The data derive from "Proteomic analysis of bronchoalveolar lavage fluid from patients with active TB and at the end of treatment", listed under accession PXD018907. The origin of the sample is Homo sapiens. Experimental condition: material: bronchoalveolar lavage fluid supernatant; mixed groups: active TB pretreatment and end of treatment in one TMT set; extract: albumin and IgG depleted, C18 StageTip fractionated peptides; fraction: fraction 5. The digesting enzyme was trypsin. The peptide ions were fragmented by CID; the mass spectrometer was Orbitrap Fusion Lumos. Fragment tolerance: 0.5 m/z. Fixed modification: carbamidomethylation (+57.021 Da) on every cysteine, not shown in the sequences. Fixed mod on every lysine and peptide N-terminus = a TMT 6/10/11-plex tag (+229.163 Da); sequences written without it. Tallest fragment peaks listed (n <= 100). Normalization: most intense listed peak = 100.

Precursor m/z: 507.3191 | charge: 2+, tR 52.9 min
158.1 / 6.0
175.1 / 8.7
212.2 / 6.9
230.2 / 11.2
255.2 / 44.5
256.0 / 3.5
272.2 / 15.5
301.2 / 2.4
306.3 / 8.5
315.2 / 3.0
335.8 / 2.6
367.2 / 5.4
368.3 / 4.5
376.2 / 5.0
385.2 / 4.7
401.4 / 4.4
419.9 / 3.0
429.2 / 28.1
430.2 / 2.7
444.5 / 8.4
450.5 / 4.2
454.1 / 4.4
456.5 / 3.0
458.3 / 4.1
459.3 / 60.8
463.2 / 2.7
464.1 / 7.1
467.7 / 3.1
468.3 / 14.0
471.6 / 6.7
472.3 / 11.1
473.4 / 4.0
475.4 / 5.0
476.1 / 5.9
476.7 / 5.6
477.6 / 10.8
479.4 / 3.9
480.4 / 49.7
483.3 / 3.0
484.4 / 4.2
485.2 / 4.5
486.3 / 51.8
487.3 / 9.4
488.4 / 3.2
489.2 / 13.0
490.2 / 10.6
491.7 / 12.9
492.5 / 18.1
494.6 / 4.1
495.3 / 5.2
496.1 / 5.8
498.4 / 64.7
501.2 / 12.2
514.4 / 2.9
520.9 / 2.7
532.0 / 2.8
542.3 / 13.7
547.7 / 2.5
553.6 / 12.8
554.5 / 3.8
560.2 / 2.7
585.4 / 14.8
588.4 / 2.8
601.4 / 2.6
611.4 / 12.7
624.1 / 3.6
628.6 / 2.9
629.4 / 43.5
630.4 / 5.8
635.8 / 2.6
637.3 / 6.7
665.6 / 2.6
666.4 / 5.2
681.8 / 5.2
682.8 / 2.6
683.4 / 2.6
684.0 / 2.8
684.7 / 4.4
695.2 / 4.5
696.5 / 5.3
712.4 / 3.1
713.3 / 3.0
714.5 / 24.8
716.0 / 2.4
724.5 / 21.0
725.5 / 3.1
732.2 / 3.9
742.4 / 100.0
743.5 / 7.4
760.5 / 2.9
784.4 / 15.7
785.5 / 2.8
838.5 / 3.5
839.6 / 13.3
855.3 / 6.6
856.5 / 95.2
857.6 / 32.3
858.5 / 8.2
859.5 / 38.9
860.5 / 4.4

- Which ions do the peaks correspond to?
  y1 at 175.1; y2 at 272.2; y3 at 385.2; y4 at 472.3; y5 at 585.4; b1 at 301.2; b2 at 429.2; b3 at 542.3; b4 at 629.4; b5 at 742.4; b6 at 839.6; y1-NH3 at 158.1; y2-NH3 at 255.2; b4-H2O at 611.4; b5-H2O at 724.5; a2 at 401.4; a3 at 514.4; a5 at 714.5; parent-H2O 2+ at 498.4; b2 isotope at 430.2; y4 isotope at 473.4; b4 isotope at 630.4; b5 isotope at 743.5

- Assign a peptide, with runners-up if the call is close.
  AQISLPR
P(correct): 99%

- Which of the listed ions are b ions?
  b1, b2, b3, b4, b5 and b6.

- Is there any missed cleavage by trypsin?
  Zero.